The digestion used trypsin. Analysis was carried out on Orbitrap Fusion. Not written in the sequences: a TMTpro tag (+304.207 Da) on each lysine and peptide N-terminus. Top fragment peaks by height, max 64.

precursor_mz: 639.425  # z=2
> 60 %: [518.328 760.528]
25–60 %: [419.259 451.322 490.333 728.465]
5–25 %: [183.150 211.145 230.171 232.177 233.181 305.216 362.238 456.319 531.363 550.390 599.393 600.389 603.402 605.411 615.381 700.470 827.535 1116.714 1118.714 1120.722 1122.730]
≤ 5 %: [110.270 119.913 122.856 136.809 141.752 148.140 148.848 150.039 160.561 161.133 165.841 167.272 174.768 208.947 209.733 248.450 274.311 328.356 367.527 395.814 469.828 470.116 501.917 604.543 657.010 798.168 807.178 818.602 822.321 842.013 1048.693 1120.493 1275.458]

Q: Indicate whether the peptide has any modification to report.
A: No.

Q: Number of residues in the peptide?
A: The peptide has 7 residues.

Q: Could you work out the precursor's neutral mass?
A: (m/z − 1.00728) × 2 = 1276.835 Da.

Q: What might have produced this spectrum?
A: GGVPLVK
Estimated probability: 99%
Could also be: n/a

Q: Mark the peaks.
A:
int(PL-CO)	183.150
int(PL)	211.145
cleaved tag	305.216
b1+	362.238
b2+	419.259
y1+	451.322
a3+	490.333
b3+	518.328
y2+	550.390
b4+	615.381
a5+	700.470
b5+	728.465
y4+	760.528
b6+	827.535

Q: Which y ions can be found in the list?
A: y1, y2 and y4.

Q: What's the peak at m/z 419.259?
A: You are looking at b2+ at m/z 419.259, which corresponds to the first 2 residues (GG), charge 1+.